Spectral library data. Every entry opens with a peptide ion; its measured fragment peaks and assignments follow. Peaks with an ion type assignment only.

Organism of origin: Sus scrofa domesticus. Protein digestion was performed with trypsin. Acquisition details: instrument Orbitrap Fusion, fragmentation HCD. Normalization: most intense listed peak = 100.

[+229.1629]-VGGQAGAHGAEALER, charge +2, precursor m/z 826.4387
110.071 / 13 imm H
158.092 / 7 y1-NH3
175.118 / 52 y1
230.170 / 100 tag ion
301.243 / 36 a1
329.238 / 32 b1
386.259 / 14 b2
443.281 / 9 b3
454.250 / 9 b8++
482.761 / 17 b9++
488.282 / 38 y4
518.279 / 21 b10++
543.345 / 9 a4
571.338 / 15 b4
582.801 / 31 b11++
618.320 / 38 b12++
642.376 / 8 b5
699.394 / 23 b6
739.385 / 11 b14++
745.383 / 22 y7
770.434 / 37 b7
817.430 / 11 p-H2O++
817.930 / 27 p-NH3++
879.499 / 7 a8
882.439 / 15 y8
907.498 / 13 b8
953.478 / 10 y9
1010.501 / 15 y10
1011.498 / 16 y10 iso1
1081.534 / 14 y11
1323.633 / 24 y14
Assignment confidence: 99%

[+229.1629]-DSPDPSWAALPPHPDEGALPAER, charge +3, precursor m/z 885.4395
110.071 / 41 imm H
159.092 / 59 imm W
175.119 / 21 y1
230.170 / 100 tag ion
345.197 / 12 b1
432.228 / 10 b2
587.286 / 16 y11-H2O++
596.290 / 12 y11++
644.308 / 69 b4
693.343 / 47 y13++
713.393 / 14 y7
810.383 / 27 b6-H2O
828.393 / 41 b6
842.435 / 25 y8
957.460 / 15 y9
1054.514 / 57 y10
1085.509 / 15 b8
1156.542 / 24 b9
1269.631 / 12 b10
1288.624 / 12 y12
1385.672 / 15 y13
Assignment confidence: 99%